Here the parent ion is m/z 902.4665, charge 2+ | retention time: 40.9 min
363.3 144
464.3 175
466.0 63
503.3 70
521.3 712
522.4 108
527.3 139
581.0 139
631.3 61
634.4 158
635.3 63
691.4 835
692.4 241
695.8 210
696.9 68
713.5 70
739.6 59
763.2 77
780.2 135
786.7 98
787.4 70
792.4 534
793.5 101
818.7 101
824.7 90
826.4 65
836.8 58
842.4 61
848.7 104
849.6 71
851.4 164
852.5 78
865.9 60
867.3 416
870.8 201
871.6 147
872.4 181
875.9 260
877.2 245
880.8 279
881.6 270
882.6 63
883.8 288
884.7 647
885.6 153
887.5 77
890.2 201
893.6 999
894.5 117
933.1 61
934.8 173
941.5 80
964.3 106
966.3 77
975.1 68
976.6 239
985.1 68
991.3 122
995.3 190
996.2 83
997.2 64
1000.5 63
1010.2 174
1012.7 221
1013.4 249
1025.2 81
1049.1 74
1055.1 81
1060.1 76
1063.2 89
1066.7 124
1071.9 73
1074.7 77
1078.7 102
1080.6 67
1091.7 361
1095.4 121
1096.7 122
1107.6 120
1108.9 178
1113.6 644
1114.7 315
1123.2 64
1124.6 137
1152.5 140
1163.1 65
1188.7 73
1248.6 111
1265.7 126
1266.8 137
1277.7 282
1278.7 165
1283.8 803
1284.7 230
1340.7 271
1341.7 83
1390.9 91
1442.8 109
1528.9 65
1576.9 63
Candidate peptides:
1. NLDALWDALTGIGTSTR: near certain, 99%
Mods: none
Chemical formula: C78H126N22O27
Monoisotopic mass: 1802.9163 Da
Precursor error: +1.2 ppm
Share of listed intensity explained: 49%
Bond coverage: 12 of 16
From protein: Barstar family protein (B2M23_18060, A0AAC9W4N3)
Protein's organism: Eubacterium limosum
Fragment assignments: 363.3 -> y3 +STR | 464.3 -> y4 +T | 521.3 -> y5 +G | 634.4 -> y6 +I | 691.4 -> y7 +G | 792.4 -> y8 +T | 976.6 -> y10 +AL | 1091.7 -> y11 +D | 1277.7 -> y12 +W | 1390.9 -> y13 +L | 1576.9 -> y15 +DA | 527.3 -> b5 | 713.5 -> b6 +W | 1012.7 -> b9 +DAL | 1113.6 -> b10 +T | 1283.8 -> b12 +GI | 1340.7 -> b13 +G | 1528.9 -> b15 +TS | 503.3 -> y5-H2O | 887.5 -> y9-H2O | 1074.7 -> y11-NH3 | 1152.5 -> b11-H2O | 1265.7 -> b12-H2O | 893.6 -> prec-H2O++ | 522.4 -> y5 iso1 | 635.3 -> y6 iso1 | 692.4 -> y7 iso1 | 793.5 -> y8 iso1 | 1114.7 -> b10 iso1 | 1278.7 -> y12 iso1 | 1284.7 -> b12 iso1 | 1341.7 -> b13 iso1

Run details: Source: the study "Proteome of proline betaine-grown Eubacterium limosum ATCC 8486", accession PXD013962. Species: Eubacterium limosum. The sample: strain: ATCC 8486; material: cells; medium: defined medium with 50 mM proline betaine; treatment: growth substrate proline betaine. Digestion: trypsin. Measured on Orbitrap Fusion. Fragment masses are of low resolution, good to about 0.5 m/z.